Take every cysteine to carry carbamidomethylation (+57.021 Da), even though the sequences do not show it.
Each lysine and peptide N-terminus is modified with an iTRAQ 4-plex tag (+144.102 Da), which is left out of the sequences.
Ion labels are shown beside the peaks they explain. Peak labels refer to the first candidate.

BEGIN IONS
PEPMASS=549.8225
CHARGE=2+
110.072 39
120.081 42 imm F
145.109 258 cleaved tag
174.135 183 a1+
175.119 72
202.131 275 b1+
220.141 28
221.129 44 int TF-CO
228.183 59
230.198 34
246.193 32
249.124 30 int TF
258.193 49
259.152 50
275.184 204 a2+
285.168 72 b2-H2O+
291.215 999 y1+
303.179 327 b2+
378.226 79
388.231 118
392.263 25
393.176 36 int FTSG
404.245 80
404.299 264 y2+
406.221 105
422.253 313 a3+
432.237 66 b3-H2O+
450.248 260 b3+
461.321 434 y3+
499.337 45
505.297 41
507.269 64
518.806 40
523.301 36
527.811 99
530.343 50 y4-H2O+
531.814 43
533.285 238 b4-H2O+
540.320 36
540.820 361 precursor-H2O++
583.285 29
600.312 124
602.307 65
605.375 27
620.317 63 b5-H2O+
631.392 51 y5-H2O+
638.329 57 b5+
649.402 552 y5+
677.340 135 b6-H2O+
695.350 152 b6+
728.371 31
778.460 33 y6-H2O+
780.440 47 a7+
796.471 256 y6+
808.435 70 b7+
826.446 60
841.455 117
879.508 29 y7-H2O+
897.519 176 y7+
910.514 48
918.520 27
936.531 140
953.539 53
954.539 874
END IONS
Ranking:
1) GTFTSGLK: firm
Modified residues: only the fixed ones | Explained intensity: 69% | Bond coverage: 6 of 7 | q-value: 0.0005 | Organism: Mus musculus | Observed mass: 1097.630 Da | Stretches of unproven order: T4-S5

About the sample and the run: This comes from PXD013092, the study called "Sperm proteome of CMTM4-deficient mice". Taxonomy: Mus musculus. Experimental condition: material: sperm; itraq mix: Cmtm4 knockout and wild type. Digestion: trypsin. Spectra were acquired on Q Exactive.